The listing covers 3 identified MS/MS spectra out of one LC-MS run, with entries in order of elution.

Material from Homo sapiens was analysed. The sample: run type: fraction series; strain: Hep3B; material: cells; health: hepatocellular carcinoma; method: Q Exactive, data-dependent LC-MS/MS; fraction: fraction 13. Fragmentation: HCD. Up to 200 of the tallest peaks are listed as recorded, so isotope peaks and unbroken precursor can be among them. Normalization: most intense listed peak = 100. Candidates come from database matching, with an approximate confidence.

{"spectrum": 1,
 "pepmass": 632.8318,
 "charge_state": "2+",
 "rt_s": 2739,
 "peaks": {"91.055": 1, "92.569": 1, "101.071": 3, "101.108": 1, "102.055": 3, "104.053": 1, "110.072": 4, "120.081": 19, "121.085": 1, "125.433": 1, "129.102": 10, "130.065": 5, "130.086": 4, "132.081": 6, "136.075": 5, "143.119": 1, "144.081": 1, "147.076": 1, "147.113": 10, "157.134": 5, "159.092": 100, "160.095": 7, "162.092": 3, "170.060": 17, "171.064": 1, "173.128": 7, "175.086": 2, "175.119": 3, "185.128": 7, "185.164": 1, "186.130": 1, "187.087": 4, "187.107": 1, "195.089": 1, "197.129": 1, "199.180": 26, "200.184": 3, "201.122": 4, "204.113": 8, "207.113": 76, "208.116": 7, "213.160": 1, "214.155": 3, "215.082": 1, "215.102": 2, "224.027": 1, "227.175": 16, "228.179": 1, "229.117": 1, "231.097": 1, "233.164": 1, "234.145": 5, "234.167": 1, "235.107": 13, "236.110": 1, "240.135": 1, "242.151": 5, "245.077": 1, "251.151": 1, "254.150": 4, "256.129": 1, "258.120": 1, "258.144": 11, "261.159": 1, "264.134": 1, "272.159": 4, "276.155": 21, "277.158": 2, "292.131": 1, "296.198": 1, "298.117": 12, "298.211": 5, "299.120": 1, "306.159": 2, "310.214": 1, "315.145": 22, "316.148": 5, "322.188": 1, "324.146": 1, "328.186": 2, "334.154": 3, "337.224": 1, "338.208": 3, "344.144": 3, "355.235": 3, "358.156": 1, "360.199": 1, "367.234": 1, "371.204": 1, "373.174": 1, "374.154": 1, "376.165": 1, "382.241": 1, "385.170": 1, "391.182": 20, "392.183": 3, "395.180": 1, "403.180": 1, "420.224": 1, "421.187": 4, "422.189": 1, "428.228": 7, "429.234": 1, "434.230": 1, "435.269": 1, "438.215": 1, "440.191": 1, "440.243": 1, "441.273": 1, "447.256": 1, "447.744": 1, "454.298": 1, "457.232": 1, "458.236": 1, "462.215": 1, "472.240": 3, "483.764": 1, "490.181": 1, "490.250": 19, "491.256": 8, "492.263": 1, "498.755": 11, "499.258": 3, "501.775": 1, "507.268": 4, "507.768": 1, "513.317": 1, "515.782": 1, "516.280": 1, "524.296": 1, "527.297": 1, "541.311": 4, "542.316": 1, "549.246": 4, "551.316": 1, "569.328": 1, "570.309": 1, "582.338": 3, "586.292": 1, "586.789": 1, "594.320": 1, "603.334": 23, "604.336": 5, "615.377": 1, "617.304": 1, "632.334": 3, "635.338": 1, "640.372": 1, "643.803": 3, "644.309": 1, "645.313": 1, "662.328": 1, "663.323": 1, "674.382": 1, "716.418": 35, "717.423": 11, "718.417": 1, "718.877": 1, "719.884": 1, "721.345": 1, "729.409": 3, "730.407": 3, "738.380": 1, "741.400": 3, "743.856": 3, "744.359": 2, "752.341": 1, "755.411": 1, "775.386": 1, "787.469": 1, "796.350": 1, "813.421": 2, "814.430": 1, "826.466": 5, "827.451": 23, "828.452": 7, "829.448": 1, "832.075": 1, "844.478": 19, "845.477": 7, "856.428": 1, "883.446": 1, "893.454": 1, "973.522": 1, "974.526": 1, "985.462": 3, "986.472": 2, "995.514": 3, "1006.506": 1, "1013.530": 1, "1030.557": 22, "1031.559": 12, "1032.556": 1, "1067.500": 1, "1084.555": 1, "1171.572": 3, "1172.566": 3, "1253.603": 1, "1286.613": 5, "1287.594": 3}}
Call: SFWQLIVDEK (prob. 0.99)
Cleavages seen: 8 of 9
Peak identities: 147.11 -> y1 +K | 276.16 -> y2 +E | 391.18 -> y3 +D | 490.25 -> y4 +V | 603.33 -> y5 +I | 716.42 -> y6 +L | 844.48 -> y7 +Q | 1030.56 -> y8 +W | 515.78 -> y8²⁺ | 235.11 -> b2 +SF | 421.19 -> b3 +W | 549.25 -> b4 +Q | 662.33 -> b5 +L | 129.10 -> y1-H2O | 130.09 -> y1-NH3 | 258.14 -> y2-H2O | 373.17 -> y3-H2O | 374.15 -> y3-NH3 | 472.24 -> y4-H2O | 826.47 -> y7-H2O | 827.45 -> y7-NH3 | 1013.53 -> y8-NH3 | 507.27 -> y8-NH3²⁺ | 403.18 -> b3-H2O | 207.11 -> a2 | 185.16 -> int(IV-CO) | 187.11 -> int(VD-CO) | 199.18 -> int(LI-CO) | 213.16 -> int(IV) | 214.16 -> int(QL-CO) | 215.10 -> int(VD) | 227.18 -> int(LI) | 242.15 -> int(QL) | 245.08 -> int(DE) | 306.16 -> int(FW-CO) | 315.15 -> int(WQ) | 328.19 -> int(IVD) | 334.15 -> int(FW) | 344.14 -> int(VDE) | 355.24 -> int(QLI) | 428.23 -> int(WQL) | 441.27 -> int(LIVD) | 457.23 -> int(IVDE) | 462.22 -> int(FWQ) | 541.31 -> int(WQLI) | 101.07 -> imm Q | 101.11 -> imm K | 102.06 -> imm E | 120.08 -> imm F | 159.09 -> imm W | 121.09 -> imm F iso1 | 160.10 -> imm W iso1 | 200.18 -> int(LI-CO) iso1 | 208.12 -> a2 iso1 | 228.18 -> int(LI) iso1 | 236.11 -> b2 iso1 | 277.16 -> y2 iso1 | 316.15 -> int(WQ) iso1 | 392.18 -> y3 iso1 | 422.19 -> b3 iso1 | 429.23 -> int(WQL) iso1 | 491.26 -> y4 iso1 | 492.26 -> y4 iso2 | 507.77 -> y8-NH3²⁺ iso1 | 516.28 -> y8²⁺ iso1 | 542.32 -> int(WQLI) iso1 | 604.34 -> y5 iso1 | 717.42 -> y6 iso1 | 828.45 -> y7-NH3 iso1 | 829.45 -> y7-NH3 iso2 | 845.48 -> y7 iso1 | 1031.56 -> y8 iso1 | 1032.56 -> y8 iso2

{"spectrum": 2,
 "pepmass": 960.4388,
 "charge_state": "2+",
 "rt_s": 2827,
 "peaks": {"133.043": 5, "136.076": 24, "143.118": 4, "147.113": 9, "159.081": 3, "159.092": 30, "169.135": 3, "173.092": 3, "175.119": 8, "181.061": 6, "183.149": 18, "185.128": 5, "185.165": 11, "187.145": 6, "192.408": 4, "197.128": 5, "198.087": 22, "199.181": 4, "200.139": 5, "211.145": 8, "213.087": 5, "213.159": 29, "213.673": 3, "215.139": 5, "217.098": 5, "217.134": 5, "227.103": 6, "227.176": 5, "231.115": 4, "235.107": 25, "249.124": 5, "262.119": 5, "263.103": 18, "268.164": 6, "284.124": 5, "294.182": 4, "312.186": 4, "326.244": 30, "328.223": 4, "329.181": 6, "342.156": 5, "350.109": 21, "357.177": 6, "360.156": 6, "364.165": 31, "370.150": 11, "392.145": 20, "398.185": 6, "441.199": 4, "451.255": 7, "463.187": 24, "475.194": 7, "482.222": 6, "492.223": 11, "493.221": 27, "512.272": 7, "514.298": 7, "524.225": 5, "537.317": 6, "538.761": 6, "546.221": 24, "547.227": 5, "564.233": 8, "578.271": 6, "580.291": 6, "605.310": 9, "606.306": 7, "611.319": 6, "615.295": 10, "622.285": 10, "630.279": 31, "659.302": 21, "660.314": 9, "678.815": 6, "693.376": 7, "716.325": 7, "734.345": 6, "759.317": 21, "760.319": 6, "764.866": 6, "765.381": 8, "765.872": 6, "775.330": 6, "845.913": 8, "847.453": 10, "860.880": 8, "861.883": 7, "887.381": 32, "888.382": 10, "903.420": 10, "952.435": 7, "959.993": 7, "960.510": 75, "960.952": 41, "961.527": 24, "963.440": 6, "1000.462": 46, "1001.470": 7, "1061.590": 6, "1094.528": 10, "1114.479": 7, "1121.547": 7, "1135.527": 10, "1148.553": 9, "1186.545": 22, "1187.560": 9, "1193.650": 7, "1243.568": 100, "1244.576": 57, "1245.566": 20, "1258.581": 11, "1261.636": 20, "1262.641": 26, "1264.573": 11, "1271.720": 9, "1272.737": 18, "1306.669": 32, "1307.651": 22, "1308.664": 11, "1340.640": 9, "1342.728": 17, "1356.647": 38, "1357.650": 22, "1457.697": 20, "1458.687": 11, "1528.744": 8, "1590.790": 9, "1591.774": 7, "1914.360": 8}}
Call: N(deam)FEATLGWLQEHAC(cam)SR (prob. 0.99)
Cleavages seen: 12 of 15
Peak identities: 175.12 -> y1 +R | 493.22 -> y4 +AC(cam)S | 630.28 -> y5 +H | 759.32 -> y6 +E | 887.38 -> y7 +Q | 1000.46 -> y8 +L | 1186.55 -> y9 +W | 1243.57 -> y10 +G | 622.29 -> y10²⁺ | 1356.65 -> y11 +L | 1457.70 -> y12 +T | 1528.74 -> y13 +A | 764.87 -> y13²⁺ | 263.10 -> b2 +N(deam)F | 392.15 -> b3 +E | 463.19 -> b4 +A | 564.23 -> b5 +T | 734.35 -> b7 +LG | 492.22 -> y8-NH3²⁺ | 546.22 -> b5-H2O | 659.30 -> b6-H2O | 716.33 -> b7-H2O | 235.11 -> a2 | 173.09 -> int(AT) | 187.15 -> int(TL-CO) | 197.13 -> int(TL-H2O) | 215.14 -> int(TL) | 133.04 -> imm C(cam) | 159.09 -> imm W | 547.23 -> b5-H2O iso1 | 760.32 -> y6 iso1 | 888.38 -> y7 iso1 | 1001.47 -> y8 iso1 | 1244.58 -> y10 iso1 | 1357.65 -> y11 iso1

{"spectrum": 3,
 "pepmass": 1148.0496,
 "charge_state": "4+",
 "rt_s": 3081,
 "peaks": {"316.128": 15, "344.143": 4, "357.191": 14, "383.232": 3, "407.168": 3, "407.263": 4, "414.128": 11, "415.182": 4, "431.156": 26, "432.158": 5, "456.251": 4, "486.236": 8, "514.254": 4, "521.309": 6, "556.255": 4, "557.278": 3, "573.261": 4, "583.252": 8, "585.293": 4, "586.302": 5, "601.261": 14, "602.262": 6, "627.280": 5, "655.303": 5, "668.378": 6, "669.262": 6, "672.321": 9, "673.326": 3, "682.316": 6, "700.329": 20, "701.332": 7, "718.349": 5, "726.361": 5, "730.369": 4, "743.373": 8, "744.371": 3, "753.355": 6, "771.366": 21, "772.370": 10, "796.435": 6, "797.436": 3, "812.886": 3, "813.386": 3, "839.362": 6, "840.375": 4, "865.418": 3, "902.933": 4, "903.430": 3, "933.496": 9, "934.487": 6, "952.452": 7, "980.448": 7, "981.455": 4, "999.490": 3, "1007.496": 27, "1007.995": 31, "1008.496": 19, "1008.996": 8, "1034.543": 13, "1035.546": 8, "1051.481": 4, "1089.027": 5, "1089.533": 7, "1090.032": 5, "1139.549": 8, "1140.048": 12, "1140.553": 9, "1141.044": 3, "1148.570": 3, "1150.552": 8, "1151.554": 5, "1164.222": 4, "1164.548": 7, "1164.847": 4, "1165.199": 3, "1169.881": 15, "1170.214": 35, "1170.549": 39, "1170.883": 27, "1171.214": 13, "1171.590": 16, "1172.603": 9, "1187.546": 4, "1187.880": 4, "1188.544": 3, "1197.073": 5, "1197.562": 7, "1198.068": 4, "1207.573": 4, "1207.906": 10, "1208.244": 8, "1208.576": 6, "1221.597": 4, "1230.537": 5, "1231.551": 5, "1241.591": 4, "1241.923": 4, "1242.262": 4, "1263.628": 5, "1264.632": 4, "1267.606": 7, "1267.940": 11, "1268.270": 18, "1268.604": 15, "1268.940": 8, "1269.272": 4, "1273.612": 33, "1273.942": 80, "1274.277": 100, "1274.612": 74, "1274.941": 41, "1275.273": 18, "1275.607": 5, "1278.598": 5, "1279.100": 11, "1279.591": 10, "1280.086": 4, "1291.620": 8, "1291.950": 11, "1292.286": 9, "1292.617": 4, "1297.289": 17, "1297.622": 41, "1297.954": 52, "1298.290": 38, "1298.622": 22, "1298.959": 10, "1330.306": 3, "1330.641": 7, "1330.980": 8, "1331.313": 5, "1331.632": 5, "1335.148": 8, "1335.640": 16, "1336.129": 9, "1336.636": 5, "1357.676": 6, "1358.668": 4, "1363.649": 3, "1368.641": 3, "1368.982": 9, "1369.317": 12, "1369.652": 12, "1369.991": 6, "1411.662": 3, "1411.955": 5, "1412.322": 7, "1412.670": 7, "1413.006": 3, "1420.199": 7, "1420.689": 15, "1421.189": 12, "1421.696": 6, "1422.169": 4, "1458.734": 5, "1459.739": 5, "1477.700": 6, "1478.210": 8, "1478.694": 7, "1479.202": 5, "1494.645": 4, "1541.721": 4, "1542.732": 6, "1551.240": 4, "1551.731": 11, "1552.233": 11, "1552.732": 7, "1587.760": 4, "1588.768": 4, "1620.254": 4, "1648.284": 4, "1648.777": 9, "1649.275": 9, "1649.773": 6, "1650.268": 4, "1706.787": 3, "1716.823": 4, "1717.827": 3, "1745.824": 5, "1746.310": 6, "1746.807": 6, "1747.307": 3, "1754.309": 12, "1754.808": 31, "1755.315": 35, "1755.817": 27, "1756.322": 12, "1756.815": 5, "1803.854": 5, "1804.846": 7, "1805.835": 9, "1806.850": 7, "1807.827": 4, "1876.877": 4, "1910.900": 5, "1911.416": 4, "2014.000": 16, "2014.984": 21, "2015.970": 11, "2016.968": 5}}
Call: GLWEDVAPTLPDGHFDGILYDTYPLSEETWHTHQFNFIK (prob. 0.99)
Cleavages seen: 30 of 38
Peak identities: 407.26 -> y3 +FIK | 521.31 -> y4 +N | 668.38 -> y5 +F | 796.44 -> y6 +Q | 933.50 -> y7 +H | 1034.54 -> y8 +T | 1171.59 -> y9 +H | 586.30 -> y9²⁺ | 1357.68 -> y10 +W | 1458.73 -> y11 +T | 1587.76 -> y12 +E | 1716.82 -> y13 +E | 1803.85 -> y14 +S | 2014.00 -> y16 +PL | 1007.50 -> y16²⁺ | 1089.03 -> y17²⁺ +Y | 726.36 -> y17³⁺ | 1139.55 -> y18²⁺ +T | 1197.07 -> y19²⁺ +D | 1278.60 -> y20²⁺ +Y | 1335.15 -> y21²⁺ +L | 1420.20 -> y23²⁺ +GI | 1477.70 -> y24²⁺ +D | 1551.24 -> y25²⁺ +F | 1648.28 -> y27²⁺ +GH | 1754.31 -> y29²⁺ +PD | 1169.88 -> y29³⁺ | 1207.57 -> y30³⁺ +L | 1273.61 -> y32³⁺ +PT | 1297.29 -> y33³⁺ +A | 1330.31 -> y34³⁺ +V | 1368.64 -> y35³⁺ +D | 1411.66 -> y36³⁺ +E | 357.19 -> b3 +GLW | 486.24 -> b4 +E | 601.26 -> b5 +D | 700.33 -> b6 +V | 771.37 -> b7 +A | 1807.83 -> b17 | 1542.73 -> y25-NH3²⁺ | 1745.82 -> y29-NH3²⁺ | 583.25 -> b5-H2O | 682.32 -> b6-H2O | 753.36 -> b7-H2O | 743.37 -> a7 | 316.13 -> int(WE) | 344.14 -> int(EDV) | 383.23 -> int(APTL) | 407.17 -> int(PDGH) | 415.18 -> int(EDVA) | 431.16 -> int(WED) | 669.26 -> int(PDGHFD) | 432.16 -> int(WED) iso1 | 602.26 -> b5 iso1 | 701.33 -> b6 iso1 | 744.37 -> a7 iso1 | 772.37 -> b7 iso1 | 797.44 -> y6 iso1 | 1008.00 -> y16²⁺ iso1 | 1008.50 -> y16²⁺ iso2 | 1009.00 -> y16²⁺ iso3 | 1035.55 -> y8 iso1 | 1089.53 -> y17²⁺ iso1 | 1090.03 -> y17²⁺ iso2 | 1140.05 -> y18²⁺ iso1 | 1140.55 -> y18²⁺ iso2 | 1170.21 -> y29³⁺ iso1 | 1170.55 -> y29³⁺ iso2 | 1170.88 -> y29³⁺ iso3 | 1172.60 -> y9 iso1 | 1207.91 -> y30³⁺ iso1 | 1208.24 -> y30³⁺ iso2 | 1208.58 -> y30³⁺ iso3 | 1273.94 -> y32³⁺ iso1 | 1274.28 -> y32³⁺ iso2 | 1274.61 -> y32³⁺ iso3 | 1279.10 -> y20²⁺ iso1 | 1279.59 -> y20²⁺ iso2 | 1280.09 -> y20²⁺ iso3 | 1297.62 -> y33³⁺ iso1 | 1297.95 -> y33³⁺ iso2 | 1298.29 -> y33³⁺ iso3 | 1330.64 -> y34³⁺ iso1 | 1330.98 -> y34³⁺ iso2 | 1331.31 -> y34³⁺ iso3 | 1335.64 -> y21²⁺ iso1 | 1358.67 -> y10 iso1 | 1368.98 -> y35³⁺ iso1 | 1369.32 -> y35³⁺ iso2 | 1369.65 -> y35³⁺ iso3 | 1420.69 -> y23²⁺ iso1 | 1421.19 -> y23²⁺ iso2 | 1421.70 -> y23²⁺ iso3 | 1459.74 -> y11 iso1 | 1478.21 -> y24²⁺ iso1 | 1551.73 -> y25²⁺ iso1 | 1552.23 -> y25²⁺ iso2 | 1552.73 -> y25²⁺ iso3 | 1588.77 -> y12 iso1 | 1648.78 -> y27²⁺ iso1 | 1649.28 -> y27²⁺ iso2 | 1649.77 -> y27²⁺ iso3 | 1717.83 -> y13 iso1 | 1754.81 -> y29²⁺ iso1 | 1755.32 -> y29²⁺ iso2 | 1755.82 -> y29²⁺ iso3 | 1804.85 -> y14 iso1 | 1805.84 -> y14 iso2 | 1806.85 -> y14 iso3